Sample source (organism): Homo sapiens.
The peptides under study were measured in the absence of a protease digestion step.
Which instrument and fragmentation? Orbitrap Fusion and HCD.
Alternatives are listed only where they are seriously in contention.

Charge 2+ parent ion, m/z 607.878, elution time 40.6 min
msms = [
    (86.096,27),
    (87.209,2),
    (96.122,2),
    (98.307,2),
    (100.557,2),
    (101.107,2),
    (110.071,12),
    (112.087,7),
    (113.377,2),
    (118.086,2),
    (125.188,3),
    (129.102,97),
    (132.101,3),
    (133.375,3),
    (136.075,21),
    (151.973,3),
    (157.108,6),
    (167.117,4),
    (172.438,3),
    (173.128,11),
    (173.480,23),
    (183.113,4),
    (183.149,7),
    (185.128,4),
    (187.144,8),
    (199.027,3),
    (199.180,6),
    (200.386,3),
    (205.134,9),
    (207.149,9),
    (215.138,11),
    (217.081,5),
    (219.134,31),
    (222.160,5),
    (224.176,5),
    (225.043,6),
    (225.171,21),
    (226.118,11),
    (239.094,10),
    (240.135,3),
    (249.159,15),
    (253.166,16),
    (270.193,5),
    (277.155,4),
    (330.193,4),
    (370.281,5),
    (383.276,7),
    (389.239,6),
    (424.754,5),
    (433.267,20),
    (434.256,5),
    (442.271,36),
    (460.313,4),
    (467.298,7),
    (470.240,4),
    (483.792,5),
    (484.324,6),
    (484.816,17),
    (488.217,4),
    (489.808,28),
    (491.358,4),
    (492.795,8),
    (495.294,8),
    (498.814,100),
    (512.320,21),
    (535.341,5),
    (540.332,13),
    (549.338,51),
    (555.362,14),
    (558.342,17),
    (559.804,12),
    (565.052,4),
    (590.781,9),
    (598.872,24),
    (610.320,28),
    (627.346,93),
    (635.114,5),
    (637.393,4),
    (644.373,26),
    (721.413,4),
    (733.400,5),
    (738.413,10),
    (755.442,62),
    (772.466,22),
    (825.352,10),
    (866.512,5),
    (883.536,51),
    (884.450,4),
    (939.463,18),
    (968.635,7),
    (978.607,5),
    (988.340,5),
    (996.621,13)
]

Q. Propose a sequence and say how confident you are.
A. RLLEDKKITV (prob. 99%)

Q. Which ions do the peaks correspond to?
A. 498.814 = b8^2+; 627.346 = b5; 755.442 = b6; 883.536 = b7; 549.338 = b9^2+; 442.271 = b7^2+; 219.134 = y2; 610.320 = b5-NH3; 489.808 = b8-H2O^2+; 86.096 = imm(L/I); 598.872 = prec-H2O^2+; 512.320 = b4; 433.267 = b7-H2O^2+; 253.166 = b2-NH3; 996.621 = b8; 540.332 = b9-H2O^2+; 215.138 = int(IT); 738.413 = b6-NH3; 495.294 = b4-NH3; 187.144 = int(IT-CO); 383.276 = b3; 112.087 = imm(R-NH3); 484.324 = a4; 270.193 = b2; 978.607 = b8-H2O; 866.512 = b7-NH3; 370.281 = int(KKI); 460.313 = y4; 118.086 = y1; 101.107 = imm(K)

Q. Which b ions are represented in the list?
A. b2, b3, b4, b5, b6, b7, b8 and b9.

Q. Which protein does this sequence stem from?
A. Mucosa-associated lymphoid tissue lymphoma translocation protein 1 (MALT1, Q9UDY8), residues 518 to 527.

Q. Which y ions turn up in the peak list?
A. y1, y2 and y4.

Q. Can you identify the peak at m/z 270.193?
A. Ion: b2. m/z: 270.193. Corresponds to the first 2 residues (RL), charge 1+.